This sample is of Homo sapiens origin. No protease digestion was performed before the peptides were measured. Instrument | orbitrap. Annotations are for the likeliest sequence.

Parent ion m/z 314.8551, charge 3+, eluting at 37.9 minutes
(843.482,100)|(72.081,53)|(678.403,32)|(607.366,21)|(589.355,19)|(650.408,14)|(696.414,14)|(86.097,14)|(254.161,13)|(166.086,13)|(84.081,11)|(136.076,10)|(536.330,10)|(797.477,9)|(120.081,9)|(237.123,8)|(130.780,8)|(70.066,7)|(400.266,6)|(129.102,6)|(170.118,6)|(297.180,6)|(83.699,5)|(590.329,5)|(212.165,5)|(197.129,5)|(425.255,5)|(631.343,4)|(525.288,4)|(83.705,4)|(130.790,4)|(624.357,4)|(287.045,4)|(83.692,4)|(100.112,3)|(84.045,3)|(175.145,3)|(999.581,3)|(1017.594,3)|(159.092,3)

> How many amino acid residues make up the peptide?
9 residues.

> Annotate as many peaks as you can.
70.066: P immonium, 72.081: V immonium, 84.081: K-NH3 immonium, 120.081: F immonium, 166.086: y(1), 197.129: b(2), 237.123: y(2), 254.161: int. PR, 536.330: int. PRPGK, 590.329: y(6), 607.366: int. PRPGKA, 843.482: y(8)

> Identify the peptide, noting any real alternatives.
VPRPGKAAF
Estimated probability: 0.98
Alternatives: none close

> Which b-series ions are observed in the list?
b2.